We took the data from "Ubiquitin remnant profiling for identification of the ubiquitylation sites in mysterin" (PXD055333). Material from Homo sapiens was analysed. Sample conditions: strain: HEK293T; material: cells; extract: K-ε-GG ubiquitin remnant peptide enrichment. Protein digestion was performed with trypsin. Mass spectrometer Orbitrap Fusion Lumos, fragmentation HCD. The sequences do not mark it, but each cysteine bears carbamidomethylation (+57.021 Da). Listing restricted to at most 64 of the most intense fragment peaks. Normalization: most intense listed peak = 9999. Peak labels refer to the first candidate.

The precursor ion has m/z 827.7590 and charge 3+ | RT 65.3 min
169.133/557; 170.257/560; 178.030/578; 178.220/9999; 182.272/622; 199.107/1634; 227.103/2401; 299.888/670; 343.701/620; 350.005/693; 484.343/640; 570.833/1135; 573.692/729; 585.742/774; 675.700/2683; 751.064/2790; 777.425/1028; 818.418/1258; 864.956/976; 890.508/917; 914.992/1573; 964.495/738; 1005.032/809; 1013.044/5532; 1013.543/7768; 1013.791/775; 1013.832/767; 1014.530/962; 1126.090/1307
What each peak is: y9^2+ = 570.83; y18^3+ = 751.06; y6 = 777.43; y7 = 890.51; y14^2+ = 914.99; y16^2+ = 1013.04; y16^2+ iso1 = 1013.54; y18^2+ = 1126.09
Assignment: ETPEPVTK(gg)TEDIHLFQQQVK
P(correct): 0.90
Mods: a diglycine remnant of ubiquitin on K8; Monoisotopic mass: 2480.2547 Da; Error: +0.2 ppm; Intensity explained: 43%; Cleavages seen: 6 of 19; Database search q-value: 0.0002; Precursor neutral mass: 2480.255 Da; Order not fixed by the main ion series: E1-T2, P3-E4, P5-V6, T7-D11, I12-H13, F15-K20